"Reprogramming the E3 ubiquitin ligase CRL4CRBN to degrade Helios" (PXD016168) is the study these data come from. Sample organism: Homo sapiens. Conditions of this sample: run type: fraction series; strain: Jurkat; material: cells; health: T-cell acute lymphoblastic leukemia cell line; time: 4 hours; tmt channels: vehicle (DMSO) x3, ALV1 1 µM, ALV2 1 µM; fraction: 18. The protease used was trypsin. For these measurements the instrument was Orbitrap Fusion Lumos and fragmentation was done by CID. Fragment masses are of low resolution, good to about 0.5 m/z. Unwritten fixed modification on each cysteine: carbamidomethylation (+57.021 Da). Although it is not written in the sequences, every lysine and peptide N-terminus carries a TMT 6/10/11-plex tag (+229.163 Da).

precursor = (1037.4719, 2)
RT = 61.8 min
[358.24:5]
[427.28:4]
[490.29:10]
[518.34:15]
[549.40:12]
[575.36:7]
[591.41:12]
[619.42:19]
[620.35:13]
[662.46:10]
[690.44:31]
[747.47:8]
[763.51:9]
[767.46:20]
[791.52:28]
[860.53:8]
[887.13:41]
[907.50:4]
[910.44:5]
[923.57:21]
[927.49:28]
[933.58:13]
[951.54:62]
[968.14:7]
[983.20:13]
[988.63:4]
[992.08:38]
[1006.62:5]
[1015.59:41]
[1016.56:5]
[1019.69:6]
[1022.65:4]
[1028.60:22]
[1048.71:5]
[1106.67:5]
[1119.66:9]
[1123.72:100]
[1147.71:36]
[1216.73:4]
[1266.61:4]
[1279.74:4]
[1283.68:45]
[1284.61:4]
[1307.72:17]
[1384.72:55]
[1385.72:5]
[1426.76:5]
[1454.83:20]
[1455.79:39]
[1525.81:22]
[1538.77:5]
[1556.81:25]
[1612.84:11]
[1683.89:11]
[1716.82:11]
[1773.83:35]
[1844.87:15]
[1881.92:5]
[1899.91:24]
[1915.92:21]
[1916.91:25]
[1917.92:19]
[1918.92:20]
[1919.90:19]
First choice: AGCTATCPVCFASASER (prob. 0.99)
PTMs: only the fixed ones; Chemical formula: C81[13C]4H137N24[15N]O29S3; Calculated mass: 2072.9281 Da; Matched intensity: 71%; Backbone bonds with an ion: 15 of 16; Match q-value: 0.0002
Fragment annotation:
1123.72  y10
951.54  b7
1384.72  y12
1283.68  y11
1455.79  y13
1147.71  b9
1773.83  y16
690.44  b5
927.49  y8
791.52  b6
1556.81  y14
1899.91  b16
1028.60  parent-H2O 2+
1525.81  b12
923.57  a7
767.46  y7
1454.83  b11
619.42  b4
1307.72  b10
518.34  b3
933.58  b7-H2O
591.41  a4
549.40  y5
1683.89  b14
1612.84  b13
1716.82  y15
662.46  a5
490.29  a3
763.51  a6
1119.66  a9
1881.92  b16-H2O
1426.76  a11
1106.67  y10-NH3
358.24  b2
1048.71  b8
910.44  y8-NH3
1538.77  y14-H2O
1385.72  y12 13C
1279.74  a10
1284.61  y11 13C
1266.61  y11-NH3